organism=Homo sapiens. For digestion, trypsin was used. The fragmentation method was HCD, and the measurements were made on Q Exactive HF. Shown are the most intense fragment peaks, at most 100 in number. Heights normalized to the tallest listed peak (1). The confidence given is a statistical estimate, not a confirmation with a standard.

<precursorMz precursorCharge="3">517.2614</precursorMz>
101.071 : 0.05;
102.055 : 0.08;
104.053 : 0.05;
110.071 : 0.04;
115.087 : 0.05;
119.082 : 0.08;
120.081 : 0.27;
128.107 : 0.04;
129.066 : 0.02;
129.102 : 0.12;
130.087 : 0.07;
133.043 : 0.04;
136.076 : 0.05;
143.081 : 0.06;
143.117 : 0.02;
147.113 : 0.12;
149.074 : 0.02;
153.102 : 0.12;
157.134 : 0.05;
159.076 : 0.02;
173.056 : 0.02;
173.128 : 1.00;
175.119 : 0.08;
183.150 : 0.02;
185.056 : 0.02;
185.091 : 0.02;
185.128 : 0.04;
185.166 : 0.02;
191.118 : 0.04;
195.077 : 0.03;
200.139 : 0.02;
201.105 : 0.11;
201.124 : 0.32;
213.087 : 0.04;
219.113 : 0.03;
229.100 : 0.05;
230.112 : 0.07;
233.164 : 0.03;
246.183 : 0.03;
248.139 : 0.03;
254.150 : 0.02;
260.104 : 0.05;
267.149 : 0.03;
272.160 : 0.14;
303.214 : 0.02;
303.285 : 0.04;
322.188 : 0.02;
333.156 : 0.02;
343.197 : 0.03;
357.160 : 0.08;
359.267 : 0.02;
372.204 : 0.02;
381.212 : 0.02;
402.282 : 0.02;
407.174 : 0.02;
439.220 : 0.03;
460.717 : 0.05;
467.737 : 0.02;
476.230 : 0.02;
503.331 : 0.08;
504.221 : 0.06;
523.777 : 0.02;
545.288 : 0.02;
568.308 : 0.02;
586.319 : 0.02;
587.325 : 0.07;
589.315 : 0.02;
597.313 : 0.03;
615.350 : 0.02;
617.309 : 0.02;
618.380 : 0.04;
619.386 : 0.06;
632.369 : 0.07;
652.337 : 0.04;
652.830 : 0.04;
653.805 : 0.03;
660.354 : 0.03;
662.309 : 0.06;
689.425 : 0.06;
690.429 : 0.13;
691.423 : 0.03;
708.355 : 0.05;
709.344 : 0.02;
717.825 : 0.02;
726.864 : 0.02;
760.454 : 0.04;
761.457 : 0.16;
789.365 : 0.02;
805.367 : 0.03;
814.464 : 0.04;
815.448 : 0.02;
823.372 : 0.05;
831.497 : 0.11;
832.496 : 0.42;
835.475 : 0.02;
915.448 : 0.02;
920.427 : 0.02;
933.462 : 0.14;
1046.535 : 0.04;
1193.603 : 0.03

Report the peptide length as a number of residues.
Length: 13 residues.

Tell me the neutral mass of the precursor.
Multiplying (m/z − 1.00728) by 3 gives a neutral mass of 1548.762 Da.

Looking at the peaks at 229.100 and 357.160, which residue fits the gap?
A residue mass of 128.059, that of glutamine (Q), matches the observed gap of 128.060.

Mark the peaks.
147.113 -> y1 +K, 303.214 -> y2 +R, 402.282 -> y3 +V, 503.331 -> y4 +T, 632.369 -> y5 +E, 381.212 -> y6^2 +E, 933.462 -> y8 +GD, 1046.535 -> y9 +L, 523.777 -> y9^2, 1193.603 -> y10 +F, 597.313 -> y10^2, 726.864 -> y12^2 +MQ, 229.100 -> b2 +PM, 357.160 -> b3 +Q, 504.221 -> b4 +F, 617.309 -> b5 +L, 789.365 -> b7 +GD, 129.102 -> y1-18, 130.087 -> y1-17, 615.350 -> y5-17, 372.204 -> y6-18^2, 915.448 -> y8-18, 652.337 -> y11-18^2, 652.830 -> y11-17^2, 201.105 -> a2, 476.230 -> a4, 589.315 -> a5, 407.174 -> int. MQF, 101.071 -> immonium Q, 102.055 -> immonium E, 104.053 -> immonium M, 120.081 -> immonium F

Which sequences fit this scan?
PMQFLGDEETVRK (99%)